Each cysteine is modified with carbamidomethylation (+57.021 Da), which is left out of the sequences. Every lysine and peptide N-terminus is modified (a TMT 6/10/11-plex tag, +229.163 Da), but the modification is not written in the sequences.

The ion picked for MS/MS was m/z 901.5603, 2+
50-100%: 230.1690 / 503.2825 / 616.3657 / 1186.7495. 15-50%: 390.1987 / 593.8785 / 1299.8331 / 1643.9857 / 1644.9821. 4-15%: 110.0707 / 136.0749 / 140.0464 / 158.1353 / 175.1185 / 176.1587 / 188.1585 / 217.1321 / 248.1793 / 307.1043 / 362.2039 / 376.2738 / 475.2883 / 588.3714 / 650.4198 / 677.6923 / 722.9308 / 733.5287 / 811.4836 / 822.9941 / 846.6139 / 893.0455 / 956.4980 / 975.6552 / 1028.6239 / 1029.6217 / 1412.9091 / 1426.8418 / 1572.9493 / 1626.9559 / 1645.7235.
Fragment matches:
m/z 230.17: whole tag
m/z 362.20: a(1)
m/z 376.27: y(1)
m/z 390.20: b(1)
m/z 475.29: a(2)
m/z 503.28: b(2)
m/z 588.37: a(3)
m/z 593.88: y(6)^2
m/z 616.37: b(3)
m/z 650.42: y(7)^2
m/z 733.53: y(2)
m/z 811.48: internal PNELK
m/z 846.61: y(3)
m/z 893.05: parent-17^2
m/z 956.50: b(6)
m/z 975.66: y(4)
m/z 1186.75: y(6)
m/z 1299.83: y(7)
m/z 1412.91: y(8)
m/z 1426.84: b(8)
Candidate peptides:
#1 CIIPNELKK	0.99
PTMs: only the fixed ones | Precursor error: -2.4 ppm | Share of listed intensity explained: 69% | Bond coverage: 7 of 8 | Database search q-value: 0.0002 | Source protein: Myosin motor domain-containing protein (NEMVEDRAFT_v1g4553, A7RUF9) | Position in protein: 141-149

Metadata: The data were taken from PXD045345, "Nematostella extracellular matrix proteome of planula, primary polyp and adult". The specimen is from Nematostella vectensis. Conditions of this sample: material: decellularized mesoglea (extracellular matrix). The enzyme used for digestion was trypsin. Instrument of acquisition: Q Exactive.